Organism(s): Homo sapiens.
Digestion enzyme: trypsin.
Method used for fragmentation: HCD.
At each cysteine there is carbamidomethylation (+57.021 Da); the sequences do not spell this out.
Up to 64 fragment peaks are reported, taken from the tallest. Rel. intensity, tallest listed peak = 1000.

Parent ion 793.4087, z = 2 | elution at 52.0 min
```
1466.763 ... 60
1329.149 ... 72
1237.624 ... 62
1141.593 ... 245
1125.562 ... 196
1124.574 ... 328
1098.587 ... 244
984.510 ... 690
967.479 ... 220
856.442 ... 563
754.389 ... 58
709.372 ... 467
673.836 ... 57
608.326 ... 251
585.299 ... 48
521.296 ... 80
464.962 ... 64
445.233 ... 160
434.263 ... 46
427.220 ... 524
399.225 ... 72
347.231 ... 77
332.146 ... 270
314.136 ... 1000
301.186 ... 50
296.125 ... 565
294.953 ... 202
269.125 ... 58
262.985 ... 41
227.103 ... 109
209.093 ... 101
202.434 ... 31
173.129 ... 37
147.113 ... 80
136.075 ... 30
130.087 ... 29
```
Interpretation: (carb)-TTSIRQFTSSSSIK, 90%
Elemental formula: C66H112N20O25 | Protein: Keratin, type I cytoskeletal 17 (KRT17, Q04695)
Peak identities:
y1-NH3	130.087
y1	147.113
y3	347.231
y4	434.263
y5	521.296
b5-NH3	585.299
y6	608.326
y7	709.372
y8	856.442
y9-NH3	967.479
y9	984.510